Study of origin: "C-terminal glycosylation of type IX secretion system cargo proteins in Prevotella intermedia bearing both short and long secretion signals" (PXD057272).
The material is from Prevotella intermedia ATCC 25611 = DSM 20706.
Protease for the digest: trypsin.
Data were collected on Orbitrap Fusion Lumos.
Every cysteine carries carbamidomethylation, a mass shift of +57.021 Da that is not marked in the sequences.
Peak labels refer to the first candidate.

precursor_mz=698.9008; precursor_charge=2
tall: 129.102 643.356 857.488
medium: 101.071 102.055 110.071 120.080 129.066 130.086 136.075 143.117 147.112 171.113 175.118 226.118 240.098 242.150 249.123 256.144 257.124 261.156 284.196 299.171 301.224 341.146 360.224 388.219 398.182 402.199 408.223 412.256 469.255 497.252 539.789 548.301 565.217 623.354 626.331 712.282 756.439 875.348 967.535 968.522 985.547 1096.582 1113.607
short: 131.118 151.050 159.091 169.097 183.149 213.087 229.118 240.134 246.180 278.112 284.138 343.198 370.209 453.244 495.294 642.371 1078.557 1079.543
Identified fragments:
y5: 643.356
y1-18: 129.102
y7: 857.488
internal PWN: 398.182
y1: 147.112
b2: 171.113
y3: 360.224
y6: 756.439
internal LQ: 242.150
y9-18^2: 548.301
y8-17: 968.522
immonium Q: 101.071
y8: 985.547
internal PWNV: 497.252
y9-17: 1096.582
y1-17: 130.086
internal QQ: 257.124
internal GLQ: 299.171
b4: 412.256
a2: 143.117
b3: 284.196
y9: 1113.607
y8-18: 967.535
internal PW-28: 256.144
b6-18: 623.354
y5-17: 626.331
y2: 246.180
immonium W: 159.091
internal PW: 284.138
y6-17^2: 370.209
y3-17: 343.198
ID: IGLQQTLPWNVK (prob. 99%)
Modified residues: none | Calculated mass: 1395.7874 Da | Precursor error: -0.3 ppm | Explained intensity: 65% | Measured neutral mass: 1395.787 Da | Cleavage: one end was not made by the enzyme